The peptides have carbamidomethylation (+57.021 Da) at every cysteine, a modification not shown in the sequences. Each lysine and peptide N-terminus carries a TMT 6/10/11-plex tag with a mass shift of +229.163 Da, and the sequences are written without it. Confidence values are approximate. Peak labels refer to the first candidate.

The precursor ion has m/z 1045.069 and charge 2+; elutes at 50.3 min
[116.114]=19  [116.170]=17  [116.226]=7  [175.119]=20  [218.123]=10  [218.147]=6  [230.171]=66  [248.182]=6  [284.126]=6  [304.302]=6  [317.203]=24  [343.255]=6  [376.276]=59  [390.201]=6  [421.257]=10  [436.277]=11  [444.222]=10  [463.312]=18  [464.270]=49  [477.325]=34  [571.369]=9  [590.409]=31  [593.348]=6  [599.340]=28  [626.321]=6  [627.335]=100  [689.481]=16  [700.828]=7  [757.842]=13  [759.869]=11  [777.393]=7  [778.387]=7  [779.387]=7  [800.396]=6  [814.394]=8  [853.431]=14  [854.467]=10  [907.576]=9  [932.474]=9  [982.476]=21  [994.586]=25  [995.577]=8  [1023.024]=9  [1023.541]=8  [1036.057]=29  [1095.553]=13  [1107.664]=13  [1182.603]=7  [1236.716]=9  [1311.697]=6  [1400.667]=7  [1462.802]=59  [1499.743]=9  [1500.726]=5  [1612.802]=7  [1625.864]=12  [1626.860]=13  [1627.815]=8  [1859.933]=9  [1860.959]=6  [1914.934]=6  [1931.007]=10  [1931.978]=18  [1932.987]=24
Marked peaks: y1 at 376.276, y2 at 477.325, y3 at 590.409, y4 at 689.481, y7 at 994.586, y8 at 1107.664, y9 at 1236.716, y11 at 1462.802, y12 at 1625.864, b1 at 317.203, b2 at 464.270, b3 at 627.335, b5 at 853.431, b6 at 982.476, b7 at 1095.553, b8 at 1182.603, b10 at 1400.667, b11 at 1499.743, b12 at 1612.802, a2 at 436.277, a3 at 599.340, p-H2O++ at 1036.057, cleaved tag at 230.171, y12 isotope at 1626.860
Sequences that fit:
1) SFYPEEISSMVLTK (0.99)
Modified residues: only the fixed ones | Formula: C90[13C]8H155N17[15N]2O28S | Intensity explained: 63% | Cleavages seen: 11 of 13 | From protein: Heat shock 70 kDa protein 1B (Hspa1b, P0DMW1) | Protein positions: 113-126 | Protein's organism: Rattus norvegicus | Residues the ladder does not order: P4-E5, S9-M10

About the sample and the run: Species sampled: Rattus norvegicus. Sample conditions: material: adenohypophysis; multiplexed conditions: negative control and GnRH (gonadorelin) treated. enzyme=trypsin. Fragmentation: HCD; instrument: Q Exactive HF.